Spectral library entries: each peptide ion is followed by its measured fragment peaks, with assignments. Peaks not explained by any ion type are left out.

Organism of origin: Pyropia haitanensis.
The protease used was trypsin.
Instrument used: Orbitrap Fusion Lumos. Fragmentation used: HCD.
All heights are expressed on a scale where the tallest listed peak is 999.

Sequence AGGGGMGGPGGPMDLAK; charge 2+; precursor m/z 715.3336
129.065 52 b2
129.102 103 y1-H2O
147.112 133 y1
218.151 122 y2
300.130 146 b5
443.225 152 y9++
527.202 134 b8-H2O
555.220 140 internal PGGPMD
674.353 241 y6
706.313 98 precursor-H2O++
731.368 169 y7
788.400 151 y8
885.454 709 y9
942.475 427 y10
999.496 999 y11
1130.534 99 y12
1187.556 146 y13
Confidence in the match: very strong, 99%

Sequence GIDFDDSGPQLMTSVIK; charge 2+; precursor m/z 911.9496
147.112 274 y1
171.112 346 b2
260.197 357 y2
283.138 100 internal GPQ
286.141 999 b3
446.297 349 y4
547.345 503 y5
678.383 623 y6
791.471 370 y7
1016.573 843 y9
1073.601 990 y10
1257.634 148 y12-H2O
1275.653 602 y12
1390.697 804 y13
1537.777 223 y14
Confidence in the match: very strong, 99%

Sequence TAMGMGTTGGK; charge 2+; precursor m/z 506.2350
104.052 195 immonium M
129.103 98 y1-H2O
145.096 739 a2
147.112 104 y1
173.091 529 b2
189.068 50 internal MG
261.155 107 y3
362.206 148 y4
520.274 353 y6
651.313 172 y7
708.337 999 y8
839.379 805 y9
Confidence in the match: very strong, 99%

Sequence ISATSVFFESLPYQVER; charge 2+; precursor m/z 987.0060
175.118 126 y1
183.114 41 b2-H2O
242.112 68 internal SAT-H2O
254.151 40 b3-H2O
260.124 53 internal SAT
389.183 64 internal PYQ
403.238 41 y3
442.227 50 b5-H2O
488.256 41 internal PYQV
531.288 60 y4
541.302 51 b6-H2O
791.409 659 y6
904.491 158 y7
991.529 404 y8
1120.568 359 y9
1267.634 550 y10
1414.707 999 y11
1513.778 196 y12
1600.794 202 y13
1701.865 61 y14
Confidence in the match: very strong, 99%